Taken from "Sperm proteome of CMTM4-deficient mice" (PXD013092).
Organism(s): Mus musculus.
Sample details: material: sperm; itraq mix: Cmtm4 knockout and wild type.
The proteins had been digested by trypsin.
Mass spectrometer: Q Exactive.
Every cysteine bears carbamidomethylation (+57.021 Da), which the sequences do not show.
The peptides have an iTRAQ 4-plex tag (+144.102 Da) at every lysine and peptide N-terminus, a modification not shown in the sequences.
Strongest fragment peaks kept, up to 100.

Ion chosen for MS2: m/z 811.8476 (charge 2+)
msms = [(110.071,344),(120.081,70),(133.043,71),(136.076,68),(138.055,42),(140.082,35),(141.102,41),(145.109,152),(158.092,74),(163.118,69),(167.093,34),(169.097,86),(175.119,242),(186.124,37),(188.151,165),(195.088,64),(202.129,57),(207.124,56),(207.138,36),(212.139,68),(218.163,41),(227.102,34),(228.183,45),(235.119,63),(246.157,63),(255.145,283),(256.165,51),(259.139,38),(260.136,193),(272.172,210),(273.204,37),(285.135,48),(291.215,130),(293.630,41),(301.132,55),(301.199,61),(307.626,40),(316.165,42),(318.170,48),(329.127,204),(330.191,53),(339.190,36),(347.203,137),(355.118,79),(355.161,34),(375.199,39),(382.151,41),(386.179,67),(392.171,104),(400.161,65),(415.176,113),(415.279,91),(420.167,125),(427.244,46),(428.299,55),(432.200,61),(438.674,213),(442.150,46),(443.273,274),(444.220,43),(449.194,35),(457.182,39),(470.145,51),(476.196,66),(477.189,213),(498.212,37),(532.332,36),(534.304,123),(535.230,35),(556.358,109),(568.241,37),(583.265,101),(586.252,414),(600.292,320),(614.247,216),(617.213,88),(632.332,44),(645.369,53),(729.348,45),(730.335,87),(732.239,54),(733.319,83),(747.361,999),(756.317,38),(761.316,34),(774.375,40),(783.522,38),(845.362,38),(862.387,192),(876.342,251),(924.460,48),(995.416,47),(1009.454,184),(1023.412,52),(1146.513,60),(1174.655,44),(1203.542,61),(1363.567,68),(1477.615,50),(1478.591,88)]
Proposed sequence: DCGHFDFPACPR, almost certain
Mods: only the fixed ones | Elemental formula: C67[13C]3H99N20[15N]O20S2 | Calculated monoisotopic mass: 1621.6888 Da | Matched intensity: 66% | Backbone bonds with an ion: 10 of 11 | Protein: Serine protease inhibitor Kazal-type 2 (Spink2, Q8BMY7) | Precursor neutral mass: 1621.681 Da | Peptide ends: one end was not made by the enzyme | Order taken from the database: P8-A9
Ion assignments: 110.071 imm H, 120.081 imm F, 133.043 imm C(cam), 141.102 internal PA-CO, 145.109 whole tag, 158.092 y1-NH3, 167.093 internal GH-CO, 169.097 internal PA, 175.119 y1, 195.088 internal GH, 255.145 y2-NH3, 260.136 b1, 272.172 y2, 285.135 internal HF, 316.165 internal FPA, 329.127 internal PAC, 355.118 internal CGH, 392.171 a2, 400.161 internal HFD, 415.176 y3-NH3, 420.167 b2, 432.200 y3, 438.674 b6++, 449.194 a3, 457.182 internal GHFD, 476.196 internal FPAC, 477.189 b3, 583.265 y5-NH3, 586.252 a4, 600.292 y5, 614.247 b4, 730.335 y6-NH3, 733.319 a5, 747.361 y6, 761.316 b5, 845.362 y7-NH3, 862.387 y7, 876.342 b6, 995.416 a7, 1009.454 y8, 1023.412 b7, 1146.513 y9, 1203.542 y10, 1363.567 y11